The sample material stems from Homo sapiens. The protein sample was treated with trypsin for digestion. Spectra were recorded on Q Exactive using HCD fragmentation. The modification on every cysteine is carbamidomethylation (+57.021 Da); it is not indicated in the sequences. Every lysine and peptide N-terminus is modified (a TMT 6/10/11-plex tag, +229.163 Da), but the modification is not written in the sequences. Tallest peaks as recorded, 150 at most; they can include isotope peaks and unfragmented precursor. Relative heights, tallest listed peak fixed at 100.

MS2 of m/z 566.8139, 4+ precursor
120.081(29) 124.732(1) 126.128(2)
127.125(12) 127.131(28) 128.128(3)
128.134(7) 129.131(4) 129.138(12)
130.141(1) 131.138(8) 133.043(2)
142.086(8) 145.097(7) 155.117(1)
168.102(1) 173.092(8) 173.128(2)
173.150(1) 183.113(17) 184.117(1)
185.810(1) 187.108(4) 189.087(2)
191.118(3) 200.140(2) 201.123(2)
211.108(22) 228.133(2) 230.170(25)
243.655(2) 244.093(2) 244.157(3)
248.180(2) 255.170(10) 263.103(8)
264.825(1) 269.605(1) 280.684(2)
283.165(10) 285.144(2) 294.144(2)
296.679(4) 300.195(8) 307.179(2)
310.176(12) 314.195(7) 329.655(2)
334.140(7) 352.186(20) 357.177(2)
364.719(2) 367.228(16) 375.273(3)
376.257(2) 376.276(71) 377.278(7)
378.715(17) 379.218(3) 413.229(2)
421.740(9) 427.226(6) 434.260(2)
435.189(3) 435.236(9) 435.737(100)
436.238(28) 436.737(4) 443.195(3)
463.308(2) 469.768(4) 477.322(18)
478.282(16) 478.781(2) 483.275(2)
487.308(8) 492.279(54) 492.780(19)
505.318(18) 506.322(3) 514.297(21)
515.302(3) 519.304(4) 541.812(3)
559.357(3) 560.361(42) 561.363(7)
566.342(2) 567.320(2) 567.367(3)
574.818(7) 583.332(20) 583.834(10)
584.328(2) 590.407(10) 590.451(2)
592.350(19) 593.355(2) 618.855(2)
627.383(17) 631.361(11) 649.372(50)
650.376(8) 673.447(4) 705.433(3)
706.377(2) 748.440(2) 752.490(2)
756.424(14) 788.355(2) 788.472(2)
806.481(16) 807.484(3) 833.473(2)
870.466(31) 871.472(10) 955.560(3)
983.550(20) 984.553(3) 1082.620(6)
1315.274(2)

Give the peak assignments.
* 120.08 = imm F
* 126.13 = tag reporter
* 127.13 = tag reporter
* 127.13 = tag reporter
* 128.13 = tag reporter
* 128.13 = tag reporter
* 129.13 = tag reporter
* 129.14 = tag reporter
* 130.14 = tag reporter
* 131.14 = tag reporter
* 145.10 = int. TA-CO
* 173.09 = int. TA
* 173.13 = int. VT-CO
* 183.11 = int. VT-H2O
* 184.12 = int. VT-H2O isotope
* 200.14 = int. NL-CO
* 201.12 = int. VT
* 228.13 = int. NL
* 230.17 = tag ion
* 244.09 = int. EN
* 244.16 = y2-H2O++
* 263.10 = int. FD
* 296.68 = y3++
* 314.20 = b3++
* 334.14 = int. AFD
* 357.18 = int. LEN
* 367.23 = b1
* 376.28 = y1
* 377.28 = y1 isotope
* 378.72 = b4++
* 379.22 = b4++ isotope
* 427.23 = b5-NH3++
* 435.19 = int. TAFD
* 435.74 = b5++
* 436.24 = b5++ isotope
* 436.74 = b5++ 2nd isotope
* 483.28 = b6-H2O++
* 487.31 = y2-H2O
* 492.28 = b6++
* 492.78 = b6++ isotope
* 505.32 = y2
* 506.32 = y2 isotope
* 514.30 = b2
* 515.30 = b2 isotope
* 541.81 = b7++
* 583.33 = b8-H2O++
* 583.83 = b8-H2O++ isotope
* 592.35 = y3
* 593.36 = y3 isotope
* 618.86 = b9-H2O++
* 627.38 = b3
* 631.36 = y4-H2O
* 649.37 = y4
* 650.38 = y4 isotope
* 748.44 = y5
* 756.42 = b4
* 870.47 = b5
* 871.47 = b5 isotope
* 955.56 = a6
* 983.55 = b6
* 984.55 = b6 isotope
* 1082.62 = b7

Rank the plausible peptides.
1) HFLENLVTAFDVGSEK [99%]

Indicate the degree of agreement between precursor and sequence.
The calculated m/z is 566.8136, so the error is +0.5 ppm.

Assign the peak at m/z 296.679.
mz=296.679; ion=y3++; description=the last 3 residues (SEK), charge 2+

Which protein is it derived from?
Collagen alpha-1(XIV) chain (COL14A1, Q05707), residues 179 to 194.

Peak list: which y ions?
y1, y2, y3, y4 and y5.